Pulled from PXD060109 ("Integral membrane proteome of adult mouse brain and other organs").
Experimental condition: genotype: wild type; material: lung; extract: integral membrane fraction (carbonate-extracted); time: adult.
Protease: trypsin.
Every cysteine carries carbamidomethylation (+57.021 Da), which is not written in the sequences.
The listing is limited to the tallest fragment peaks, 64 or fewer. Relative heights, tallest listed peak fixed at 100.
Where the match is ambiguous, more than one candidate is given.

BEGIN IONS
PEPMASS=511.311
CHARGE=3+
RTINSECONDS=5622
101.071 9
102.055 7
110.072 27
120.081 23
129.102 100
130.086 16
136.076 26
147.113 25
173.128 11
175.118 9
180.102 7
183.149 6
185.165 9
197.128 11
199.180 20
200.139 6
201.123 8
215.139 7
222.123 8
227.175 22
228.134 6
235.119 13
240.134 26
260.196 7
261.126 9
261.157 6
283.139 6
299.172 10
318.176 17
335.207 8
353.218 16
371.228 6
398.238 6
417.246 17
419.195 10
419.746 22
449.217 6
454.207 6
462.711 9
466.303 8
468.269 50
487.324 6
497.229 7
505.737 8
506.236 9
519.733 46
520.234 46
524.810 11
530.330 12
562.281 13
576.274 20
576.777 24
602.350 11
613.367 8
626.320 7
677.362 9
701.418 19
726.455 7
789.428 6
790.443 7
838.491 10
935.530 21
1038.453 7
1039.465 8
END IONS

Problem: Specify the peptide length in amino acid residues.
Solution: 13 residues long.

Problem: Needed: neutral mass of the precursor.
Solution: 1530.911 Da, found by subtracting 1.00728 from the m/z and multiplying the difference by 3.

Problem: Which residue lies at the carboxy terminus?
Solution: K, lysine.

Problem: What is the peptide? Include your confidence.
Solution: EKLILPHVDVQLK (0.99)

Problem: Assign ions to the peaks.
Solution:
- 147.113: y1
- 260.196: y2
- 487.324: y4
- 602.350: y5
- 701.418: y6
- 419.746: y7^2+
- 935.530: y8
- 468.269: y8^2+
- 524.810: y9^2+
- 371.228: b3
- 129.102: y1-H2O
- 130.086: y1-NH3
- 240.134: b2-H2O
- 353.218: b3-H2O
- 466.303: b4-H2O
- 102.055: a1
- 449.217: internal PHVD
- 101.071: immonium Q
- 110.072: immonium H

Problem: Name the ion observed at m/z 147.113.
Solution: m/z 147.113 is labelled y1, which refers to the last residue (K), charge 1+.

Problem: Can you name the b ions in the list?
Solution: b3.

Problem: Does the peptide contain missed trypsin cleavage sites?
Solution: Cleavage did not occur after K2; the total is 1.